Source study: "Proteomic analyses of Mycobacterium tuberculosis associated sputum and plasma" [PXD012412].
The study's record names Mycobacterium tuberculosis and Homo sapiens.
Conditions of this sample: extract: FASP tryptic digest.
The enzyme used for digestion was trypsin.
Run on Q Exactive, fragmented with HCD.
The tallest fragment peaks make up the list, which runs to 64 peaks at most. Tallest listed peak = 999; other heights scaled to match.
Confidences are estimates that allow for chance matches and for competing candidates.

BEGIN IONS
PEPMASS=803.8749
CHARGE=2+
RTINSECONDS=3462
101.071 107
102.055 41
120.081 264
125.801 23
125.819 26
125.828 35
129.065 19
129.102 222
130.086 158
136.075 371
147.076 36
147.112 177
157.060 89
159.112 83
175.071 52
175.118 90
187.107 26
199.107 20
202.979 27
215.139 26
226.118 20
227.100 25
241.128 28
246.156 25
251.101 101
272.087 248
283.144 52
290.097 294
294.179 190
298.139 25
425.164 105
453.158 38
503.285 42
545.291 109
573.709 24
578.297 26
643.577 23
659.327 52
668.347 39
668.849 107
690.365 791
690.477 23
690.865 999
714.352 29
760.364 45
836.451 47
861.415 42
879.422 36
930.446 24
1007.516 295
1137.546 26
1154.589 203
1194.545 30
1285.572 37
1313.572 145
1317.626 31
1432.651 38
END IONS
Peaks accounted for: 102.055 (immonium E), 120.081 (immonium F), 129.102 (y1-H2O), 130.086 (y1-NH3), 136.075 (immonium Y), 147.076 (a2), 147.112 (y1), 157.060 (b2-H2O), 175.071 (b2), 272.087 (b3-H2O), 290.097 (b3), 294.179 (y2), 425.164 (a4), 453.158 (b4), 659.327 (y11++), 760.364 (y13++), 836.451 (y7), 1007.516 (y9), 1137.546 (y10-NH3), 1154.589 (y10), 1285.572 (a12), 1313.572 (b12)
Likeliest peptide: SSDYFGNGRVTEFK, 99%
Calculated monoisotopic mass: 1605.7423 Da
Error: -4.4 ppm
Explained intensity: 50%
Cleavages seen: 8 of 13